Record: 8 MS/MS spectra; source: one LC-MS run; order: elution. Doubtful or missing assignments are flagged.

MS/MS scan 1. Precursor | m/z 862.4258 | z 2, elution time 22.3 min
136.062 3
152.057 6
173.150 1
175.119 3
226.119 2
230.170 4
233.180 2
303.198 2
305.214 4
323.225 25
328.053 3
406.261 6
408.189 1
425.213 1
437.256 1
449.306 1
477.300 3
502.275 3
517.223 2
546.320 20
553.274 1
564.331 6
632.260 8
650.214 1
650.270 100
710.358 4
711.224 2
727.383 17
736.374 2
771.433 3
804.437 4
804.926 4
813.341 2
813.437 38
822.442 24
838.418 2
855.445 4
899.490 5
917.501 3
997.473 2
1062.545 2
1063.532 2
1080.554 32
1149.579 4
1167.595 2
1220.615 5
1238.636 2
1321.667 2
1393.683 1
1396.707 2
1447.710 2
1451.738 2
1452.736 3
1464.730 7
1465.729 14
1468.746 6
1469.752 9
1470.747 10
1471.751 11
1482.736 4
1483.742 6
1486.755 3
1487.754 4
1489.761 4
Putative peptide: [+304.2071]-TAS[+79.9663]PQQPQAQQR, 99%
Error: -0.3 ppm
Matched intensity: 34%
Backbone bonds with an ion: 7 of 11
Neutral mass: 1722.837 Da
Cleavage: one end was not made by the enzyme
Residues whose order the peaks leave open: P4-Q5, P7-Q8, A9-Q11
Matched peaks:
* 175.119 = y1
* 502.275 = y4
* 727.383 = y6
* 855.445 = y7
* 1080.554 = y9
* 406.261 = b1
* 477.300 = b2
* 997.473 = b6
* 710.358 = y6-NH3
* 838.418 = y7-NH3
* 1063.532 = y9-NH3
* 1149.579 = y10-H3PO4
* 1220.615 = y11-H3PO4
* 546.320 = b3-H3PO4
* 771.433 = b5-H3PO4
* 899.490 = b6-H3PO4
* 449.306 = a2
* 813.437 = precursor-H3PO4++
* 425.213 = internal-QPQA
* 553.274 = internal-PQAQQ
* 305.214 = whole tag

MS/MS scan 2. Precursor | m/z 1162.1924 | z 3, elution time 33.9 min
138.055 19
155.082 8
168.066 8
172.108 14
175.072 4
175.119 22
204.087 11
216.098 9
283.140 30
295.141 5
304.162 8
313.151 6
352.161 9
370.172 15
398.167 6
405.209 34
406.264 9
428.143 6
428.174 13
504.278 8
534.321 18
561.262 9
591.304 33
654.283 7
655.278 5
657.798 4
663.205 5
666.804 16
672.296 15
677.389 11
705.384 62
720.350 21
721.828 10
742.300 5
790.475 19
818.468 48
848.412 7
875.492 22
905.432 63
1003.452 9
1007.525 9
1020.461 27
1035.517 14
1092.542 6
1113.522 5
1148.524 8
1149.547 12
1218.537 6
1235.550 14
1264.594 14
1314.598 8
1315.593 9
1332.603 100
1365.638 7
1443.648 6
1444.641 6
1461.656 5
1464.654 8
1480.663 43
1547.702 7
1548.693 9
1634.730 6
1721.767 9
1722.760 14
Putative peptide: [+304.2071]-TQGNIGC[+57.0215]GGDTDPGQSSSQPSQDGQESVTER selected as M+1, 98%
Matched intensity: 84%
Backbone bonds with an ion: 25 of 30
Protein match: Mediator of RNA polymerase II transcription subunit 13-like (MED13L, Q71F56)
Organism: Homo sapiens
Neutral mass: 3483.555 Da (M+1 peak)
Residues whose order the peaks leave open: G3-N4, G9-D10, P13-G14, S18-Q19
Matched peaks:
* 175.119 = y1
* 304.162 = y2
* 405.209 = y3
* 504.278 = y4
* 591.304 = y5
* 720.350 = y6
* 848.412 = y7
* 905.432 = y8
* 1020.461 = y9
* 1148.524 = y10
* 1235.550 = y11
* 1332.603 = y12
* 666.804 = y12++
* 1547.702 = y14
* 1721.767 = y16
* 406.264 = b1
* 534.321 = b2
* 705.384 = b4
* 818.468 = b5
* 875.492 = b6
* 1035.517 = b7
* 1092.542 = b8
* 1264.594 = b10
* 1365.638 = b11
* 1480.663 = b12
* 1634.730 = b14
* 352.161 = y6-NH3++
* 1218.537 = y11-NH3
* 1314.598 = y12-H2O
* 1315.593 = y12-NH3
* 657.798 = y12-H2O++
* 1443.648 = y13-NH3
* 721.828 = y13-H2O++
* 677.389 = a4
* 790.475 = a5
* 1007.525 = a7
* 155.082 = internal-PG
* 175.072 = internal-SS
* 216.098 = internal-QS
* 283.140 = internal-PGQ
* 295.141 = internal-SQP-H2O
* 313.151 = internal-SQP
* 370.172 = internal-PGQS
* 398.167 = internal-DPGQ
* 1444.641 = y13-NH3 iso1
* 1548.693 = y14 iso1
* 1722.760 = y16 iso1

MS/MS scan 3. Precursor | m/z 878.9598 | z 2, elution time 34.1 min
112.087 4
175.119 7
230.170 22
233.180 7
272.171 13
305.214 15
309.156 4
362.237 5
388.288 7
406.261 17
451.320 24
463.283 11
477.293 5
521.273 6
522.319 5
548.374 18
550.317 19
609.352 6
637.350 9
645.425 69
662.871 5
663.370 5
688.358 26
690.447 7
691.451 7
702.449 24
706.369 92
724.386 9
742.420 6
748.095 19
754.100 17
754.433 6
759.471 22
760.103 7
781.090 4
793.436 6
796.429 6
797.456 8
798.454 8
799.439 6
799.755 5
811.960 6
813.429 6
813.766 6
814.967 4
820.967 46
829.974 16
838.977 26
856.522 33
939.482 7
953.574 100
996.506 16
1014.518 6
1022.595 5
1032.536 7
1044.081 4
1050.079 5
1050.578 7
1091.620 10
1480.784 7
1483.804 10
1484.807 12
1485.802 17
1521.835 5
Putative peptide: [+304.2071]-TGSSS[+79.9663]PPGGPPK[+304.2071], 99%
Error: -0.2 ppm
Matched intensity: 54%
Backbone bonds with an ion: 11 of 11
Protein match: Paxillin (PXN, P49023)
Organism: Homo sapiens
Neutral mass: 1755.905 Da
Residues whose order the peaks leave open: none
Matched peaks:
* 451.320 = y1
* 548.374 = y2
* 645.425 = y3
* 702.449 = y4
* 759.471 = y5
* 856.522 = y6
* 953.574 = y7
* 477.293 = y7++
* 406.261 = b1
* 463.283 = b2
* 550.317 = b3
* 637.350 = b4
* 1022.595 = y8-H3PO4
* 706.369 = b5-H3PO4
* 1014.518 = b9-H3PO4
* 522.319 = a3
* 609.352 = a4
* 829.974 = precursor-H3PO4++
* 309.156 = internal-PPGG
* 305.214 = whole tag

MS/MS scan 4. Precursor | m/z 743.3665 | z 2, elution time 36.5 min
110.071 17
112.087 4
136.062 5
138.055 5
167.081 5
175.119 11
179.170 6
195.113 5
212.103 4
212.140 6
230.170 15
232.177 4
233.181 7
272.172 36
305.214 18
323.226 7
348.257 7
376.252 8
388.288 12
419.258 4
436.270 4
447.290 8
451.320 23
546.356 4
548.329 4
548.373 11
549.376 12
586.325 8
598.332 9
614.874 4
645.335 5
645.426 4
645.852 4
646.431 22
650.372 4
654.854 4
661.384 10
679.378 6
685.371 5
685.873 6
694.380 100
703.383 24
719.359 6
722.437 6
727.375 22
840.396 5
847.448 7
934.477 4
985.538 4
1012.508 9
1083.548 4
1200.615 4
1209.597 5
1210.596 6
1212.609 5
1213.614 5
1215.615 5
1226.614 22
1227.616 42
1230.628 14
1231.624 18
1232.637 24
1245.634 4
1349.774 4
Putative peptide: [+304.2071]-AAVDEGSIS[+79.9663]PR, 98%
Error: -0.8 ppm
Matched intensity: 37%
Backbone bonds with an ion: 8 of 10
Protein match: DNA excision repair protein ERCC-5 (ERCC5, P28715)
Organism: Homo sapiens
Neutral mass: 1484.718 Da
Cleavage: one end was not made by the enzyme
Residues whose order the peaks leave open: E5-G6, I8-S9
Matched peaks:
* 175.119 = y1
* 272.172 = y2
* 376.252 = b1
* 447.290 = b2
* 546.356 = b3
* 661.384 = b4
* 847.448 = b6
* 934.477 = b7
* 598.332 = y6-H3PO4
* 727.375 = y7-H3PO4
* 1012.508 = y10-H3PO4
* 348.257 = a1
* 694.380 = precursor-H3PO4++
* 112.087 = immonium R-NH3
* 305.214 = whole tag

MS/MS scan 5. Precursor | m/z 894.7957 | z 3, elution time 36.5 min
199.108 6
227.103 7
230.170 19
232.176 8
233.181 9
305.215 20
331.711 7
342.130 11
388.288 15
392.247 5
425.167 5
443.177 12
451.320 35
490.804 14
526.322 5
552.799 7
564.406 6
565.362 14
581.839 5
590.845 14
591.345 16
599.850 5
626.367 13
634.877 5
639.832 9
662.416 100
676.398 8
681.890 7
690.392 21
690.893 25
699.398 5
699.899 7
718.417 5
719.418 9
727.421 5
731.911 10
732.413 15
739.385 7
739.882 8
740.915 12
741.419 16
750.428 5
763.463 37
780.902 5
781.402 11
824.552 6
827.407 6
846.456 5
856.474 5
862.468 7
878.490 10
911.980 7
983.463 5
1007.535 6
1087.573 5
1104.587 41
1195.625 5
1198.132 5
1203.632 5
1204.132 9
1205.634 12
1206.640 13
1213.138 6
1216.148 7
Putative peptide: [+304.2071]-SK[+304.2071]SS[+79.9663]AEAQTPEDTPNK[+304.2071], 70%; or [+304.2071]-SK[+304.2071]S[+79.9663]SAEAQTPEDTPNK[+304.2071], 30%
Protein match: Trans-Golgi network integral membrane protein 2 (TGOLN2, O43493)
Organism: Homo sapiens
Neutral mass: 2681.365 Da
Matched peaks, assuming the first:
* 451.320 = y1
* 565.362 = y2
* 662.416 = y3
* 331.711 = y3++
* 763.463 = y4
* 878.490 = y5
* 1007.535 = y6
* 1104.587 = y7
* 552.799 = y7++
* 1205.634 = y8
* 392.247 = b1
* 824.552 = b2
* 639.832 = b6++
* 739.385 = b8++
* 490.804 = b4-H3PO4++
* 526.322 = b5-H3PO4++
* 590.845 = b6-H3PO4++
* 626.367 = b7-H3PO4++
* 690.392 = b8-H3PO4++
* 740.915 = b9-H3PO4++
* 780.902 = b9-H2O++
* 199.108 = internal-TP
* 227.103 = internal-PE
* 342.130 = internal-PED
* 443.177 = internal-TPED
* 305.215 = whole tag
* 591.345 = b6-H3PO4++ iso1
* 690.893 = b8-H3PO4++ iso1
* 739.882 = b8++ iso1
* 741.419 = b9-H3PO4++ iso1
* 1206.640 = y8 iso1

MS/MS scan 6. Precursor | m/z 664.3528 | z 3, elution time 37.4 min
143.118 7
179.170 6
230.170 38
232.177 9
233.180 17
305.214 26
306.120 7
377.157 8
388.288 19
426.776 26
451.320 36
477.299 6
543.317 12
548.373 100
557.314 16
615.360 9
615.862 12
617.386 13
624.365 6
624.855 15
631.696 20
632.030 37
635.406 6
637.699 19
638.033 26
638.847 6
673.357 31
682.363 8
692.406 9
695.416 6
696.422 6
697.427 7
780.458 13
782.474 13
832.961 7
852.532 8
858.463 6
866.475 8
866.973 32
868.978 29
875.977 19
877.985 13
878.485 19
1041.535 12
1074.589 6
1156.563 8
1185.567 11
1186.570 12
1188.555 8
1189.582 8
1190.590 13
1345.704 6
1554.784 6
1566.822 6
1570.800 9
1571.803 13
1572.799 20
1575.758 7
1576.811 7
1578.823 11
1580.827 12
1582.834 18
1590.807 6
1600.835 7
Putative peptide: [+304.2071]-K[+304.2071]DTC[+57.0215]YS[+79.9663]PK[+304.2071], 99%
Error: -2.5 ppm
Matched intensity: 36%
Backbone bonds with an ion: 6 of 7
Protein match: CD2-associated protein (CD2AP, Q9Y5K6)
Organism: Homo sapiens
Neutral mass: 1990.037 Da
Residues whose order the peaks leave open: K1-D2
Matched peaks:
* 451.320 = y1
* 548.373 = y2
* 426.776 = b2++
* 477.299 = b3++
* 557.314 = b4++
* 638.847 = b5++
* 780.458 = y4-H3PO4
* 1041.535 = y6-H3PO4
* 1156.563 = y7-H3PO4
* 1345.704 = b6-H3PO4
* 673.357 = b6-H3PO4++
* 631.696 = precursor-H3PO4+++
* 305.214 = whole tag
* 632.030 = precursor-H3PO4+++ iso1

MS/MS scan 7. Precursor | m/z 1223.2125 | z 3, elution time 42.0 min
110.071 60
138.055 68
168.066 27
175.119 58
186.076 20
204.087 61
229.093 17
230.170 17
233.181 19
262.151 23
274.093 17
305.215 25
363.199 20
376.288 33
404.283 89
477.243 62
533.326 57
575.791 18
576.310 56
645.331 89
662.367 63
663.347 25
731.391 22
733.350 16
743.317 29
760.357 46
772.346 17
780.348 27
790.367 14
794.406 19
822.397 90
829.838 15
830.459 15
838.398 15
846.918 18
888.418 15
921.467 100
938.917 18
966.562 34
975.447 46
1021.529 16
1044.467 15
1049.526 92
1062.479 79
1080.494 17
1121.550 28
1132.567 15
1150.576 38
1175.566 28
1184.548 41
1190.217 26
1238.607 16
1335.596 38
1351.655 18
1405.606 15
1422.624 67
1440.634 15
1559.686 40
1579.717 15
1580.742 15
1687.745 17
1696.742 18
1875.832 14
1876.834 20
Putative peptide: [+304.2071]-VEEC[+57.0215]VQTSNNNISTQHSC[+57.0215]LSSQDS[+79.9663]VNTSR selected as M+2, 99%
Matched intensity: 69%
Backbone bonds with an ion: 14 of 28
Protein match: Cordon-bleu protein-like 1 (COBLL1, Q53SF7)
Organism: Homo sapiens
Neutral mass: 3666.616 Da (M+2 peak)
Residues whose order the peaks leave open: S8-N9, N10-D23
Matched peaks:
* 175.119 = y1
* 262.151 = y2
* 363.199 = y3
* 477.243 = y4
* 576.310 = y5
* 743.317 = y6
* 1422.624 = y25++
* 404.283 = b1
* 533.326 = b2
* 662.367 = b3
* 822.397 = b4
* 921.467 = b5
* 1049.526 = b6
* 1150.576 = b7
* 1351.655 = b9
* 645.331 = y6-H3PO4
* 760.357 = y7-H3PO4
* 888.418 = y8-H3PO4
* 975.447 = y9-H3PO4
* 1062.479 = y10-H3PO4
* 1175.566 = y11-H3PO4
* 1335.596 = y12-H3PO4
* 1559.686 = y14-H3PO4
* 780.348 = y14-H3PO4++
* 1687.745 = y15-H3PO4
* 1875.832 = y17-H3PO4
* 1132.567 = b7-H2O
* 376.288 = a1
* 794.406 = a4
* 1021.529 = a6
* 229.093 = internal-NN
* 110.071 = immonium H
* 305.215 = whole tag
* 1876.834 = y17-H3PO4 iso1

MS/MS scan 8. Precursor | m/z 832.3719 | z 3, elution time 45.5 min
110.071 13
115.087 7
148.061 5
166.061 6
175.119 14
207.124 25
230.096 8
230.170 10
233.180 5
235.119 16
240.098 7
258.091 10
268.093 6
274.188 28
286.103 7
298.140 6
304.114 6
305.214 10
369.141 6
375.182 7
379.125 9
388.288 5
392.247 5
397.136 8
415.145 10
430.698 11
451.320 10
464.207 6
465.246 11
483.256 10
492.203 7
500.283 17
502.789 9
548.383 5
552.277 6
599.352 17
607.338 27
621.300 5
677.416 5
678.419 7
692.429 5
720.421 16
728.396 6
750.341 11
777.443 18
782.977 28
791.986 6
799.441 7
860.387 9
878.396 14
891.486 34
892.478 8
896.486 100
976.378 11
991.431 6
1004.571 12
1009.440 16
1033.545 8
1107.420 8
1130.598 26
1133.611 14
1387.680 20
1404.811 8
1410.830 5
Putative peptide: [+304.2071]-C[+57.0215]SS[+79.9663]EQMPC[+57.0215]PHPAEVPEVR selected as M+1, 95%
Matched intensity: 54%
Backbone bonds with an ion: 12 of 17
Protein match: Transcription factor HIVEP2 (HIVEP2, P31629)
Organism: Homo sapiens
Neutral mass: 2494.094 Da (M+1 peak)
Residues whose order the peaks leave open: S3-Q5, P7-C8, P11-A12, P15-E16
Matched peaks:
* 175.119 = y1
* 274.188 = y2
* 500.283 = y4
* 599.352 = y5
* 728.396 = y6
* 896.486 = y8
* 1033.545 = y9
* 1130.598 = y10
* 1387.680 = y12
* 465.246 = b1
* 552.277 = b2
* 976.378 = b5
* 1107.420 = b6
* 483.256 = y4-NH3
* 621.300 = b3-H3PO4
* 750.341 = b4-H3PO4
* 878.396 = b5-H3PO4
* 1009.440 = b6-H3PO4
* 207.124 = internal-PH-CO
* 230.096 = internal-PC[+57.0215]-CO
* 235.119 = internal-PH
* 258.091 = internal-PC[+57.0215]
* 298.140 = internal-PAE
* 492.203 = internal-PC[+57.0215]PH
* 110.071 = immonium H
* 305.214 = whole tag

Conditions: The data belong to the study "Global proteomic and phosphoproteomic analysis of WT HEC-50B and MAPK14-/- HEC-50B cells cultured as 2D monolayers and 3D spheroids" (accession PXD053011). Sample organism: Homo sapiens. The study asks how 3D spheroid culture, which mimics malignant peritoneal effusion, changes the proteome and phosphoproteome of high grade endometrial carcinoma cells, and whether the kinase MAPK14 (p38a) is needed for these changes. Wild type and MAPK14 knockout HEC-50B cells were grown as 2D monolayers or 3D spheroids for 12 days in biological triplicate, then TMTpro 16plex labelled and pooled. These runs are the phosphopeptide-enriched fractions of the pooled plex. Recorded for this sample: strain: HEC-50B; material: cells; time: 12 days culture; extract: phosphopeptides (Fe-NTA enrichment); mixed conditions: wild type and MAPK14 knockout, 2D monolayer and 3D spheroid; fraction: 4. Digestion protease: trypsin. Tandem mass spectra were obtained on Orbitrap Exploris 480 by means of HCD fragmentation.